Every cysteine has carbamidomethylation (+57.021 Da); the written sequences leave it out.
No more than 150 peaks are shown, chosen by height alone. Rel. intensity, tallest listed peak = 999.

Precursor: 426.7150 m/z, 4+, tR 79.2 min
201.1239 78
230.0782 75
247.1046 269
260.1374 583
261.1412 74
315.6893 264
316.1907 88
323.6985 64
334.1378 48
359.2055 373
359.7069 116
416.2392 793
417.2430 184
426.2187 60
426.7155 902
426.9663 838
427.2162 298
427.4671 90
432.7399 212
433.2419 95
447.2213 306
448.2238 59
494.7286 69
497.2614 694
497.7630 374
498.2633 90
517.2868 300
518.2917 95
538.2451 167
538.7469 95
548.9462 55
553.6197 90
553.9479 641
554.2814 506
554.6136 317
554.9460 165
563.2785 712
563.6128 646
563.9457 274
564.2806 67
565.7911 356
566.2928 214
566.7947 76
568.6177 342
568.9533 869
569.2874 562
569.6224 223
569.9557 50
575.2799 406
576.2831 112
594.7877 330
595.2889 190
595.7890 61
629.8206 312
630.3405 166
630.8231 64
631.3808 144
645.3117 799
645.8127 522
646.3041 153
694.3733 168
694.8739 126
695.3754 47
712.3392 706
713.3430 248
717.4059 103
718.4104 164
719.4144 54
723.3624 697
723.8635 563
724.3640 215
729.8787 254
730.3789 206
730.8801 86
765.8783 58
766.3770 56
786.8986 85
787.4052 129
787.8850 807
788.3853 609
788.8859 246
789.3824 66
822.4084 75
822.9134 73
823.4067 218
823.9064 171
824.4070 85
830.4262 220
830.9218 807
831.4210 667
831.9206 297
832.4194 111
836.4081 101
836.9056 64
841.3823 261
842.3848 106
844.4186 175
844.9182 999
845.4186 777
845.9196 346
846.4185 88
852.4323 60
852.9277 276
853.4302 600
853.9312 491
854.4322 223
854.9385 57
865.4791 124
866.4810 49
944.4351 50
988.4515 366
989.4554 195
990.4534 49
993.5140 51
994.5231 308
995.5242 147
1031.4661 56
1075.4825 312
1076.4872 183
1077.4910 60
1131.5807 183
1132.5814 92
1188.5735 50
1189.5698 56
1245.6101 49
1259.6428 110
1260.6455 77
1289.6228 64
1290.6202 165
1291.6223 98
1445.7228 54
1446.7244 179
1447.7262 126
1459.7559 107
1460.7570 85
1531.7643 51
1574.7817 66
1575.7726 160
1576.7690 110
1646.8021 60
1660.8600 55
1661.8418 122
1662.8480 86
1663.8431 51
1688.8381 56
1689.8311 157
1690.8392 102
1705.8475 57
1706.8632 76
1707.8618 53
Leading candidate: DNSIQHEFSLTREK
Confidence in the match: high
Mods: none; Mass error: +2.0 ppm; Bond coverage: 13 of 13; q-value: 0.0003; Measured neutral mass: 1702.831 Da; Order taken from the database: none
Fragment annotation:
- 426.7155: p^4+
- 426.9663: p^4+ iso1
- 787.8850: c13^2+
- 645.3117: c11^2+
- 416.2392: z3
- 712.3392: c6
- 723.3624: c12^2+
- 497.2614: z8^2+
- 788.3853: c13^2+ iso1
- 260.1374: z2
- 723.8635: c12^2+ iso1
- 645.8127: c11^2+ iso1
- 575.2799: c5
- 497.7630: z8^2+ iso1
- 359.2055: z6^2+
- 988.4515: c8
- 568.6177: p^3+
- 594.7877: c10^2+
- 1075.4825: c9
- 629.8206: z10^2+
- 994.5231: z8+H
- 447.2213: c4
- 517.2868: z4
- 427.2162: p^4+ iso2
- 247.1046: c2
- 315.6893: z5^2+
- 729.8787: z12^2+
- 713.3430: c6 iso1
- 788.8859: c13^2+ iso2
- 724.3640: c12^2+ iso2
- 432.7399: z7^2+
- 730.3789: z12^2+ iso1
- 989.4554: c8 iso1
- 595.2889: c10^2+ iso1
- 417.2430: z3 iso1
- 1131.5807: z9+H
- 1076.4872: c9 iso1
- 538.2451: c9^2+
- 718.4104: z6+H
- 995.5242: z8+H iso1
- 631.3808: z5+H
- 787.4052: z13^2+ iso1
- 865.4791: z7+H
- 359.7069: z6^2+ iso1
- 576.2831: c5 iso1
- 1259.6428: z10+H
- 1459.7559: z12+H
- 717.4059: z6
- 518.2917: z4+H
- 538.7469: c9^2+ iso1
- 433.2419: z7^2+ iso1
- 1132.5814: z9+H iso1
- 427.4671: p^4+ iso3
- 498.2633: z8^2+ iso2
- 316.1907: z5^2+ iso1
- 730.8801: z12^2+ iso2
- 786.8986: z13^2+
- 1460.7570: z12+H iso1
- 1260.6455: z10+H iso1
- 261.1412: z2 iso1
- 494.7286: c8^2+
- 789.3824: c13^2+ iso3
- 1289.6228: c11
- 595.7890: c10^2+ iso2
- 1077.4910: c9 iso2
- 448.2238: c4 iso1
- 1189.5698: c10 iso1
- 1445.7228: c12
- 719.4144: z6+H iso1
- 993.5140: z8
- 1188.5735: c10
- 990.4534: c8 iso2
- 866.4810: z7+H iso1
- 334.1378: c3

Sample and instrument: The origin of the sample is Mus musculus. Recorded for this sample: run type: fraction series; strain: C57BL/6; material: cerebellum; extract: synaptosome fraction; treatment: DSSO cross-linking; fraction: SCX fraction 18. Protein digestion was performed with trypsin. The fragmentation method was ETD, and the measurements were made on LTQ Orbitrap Elite.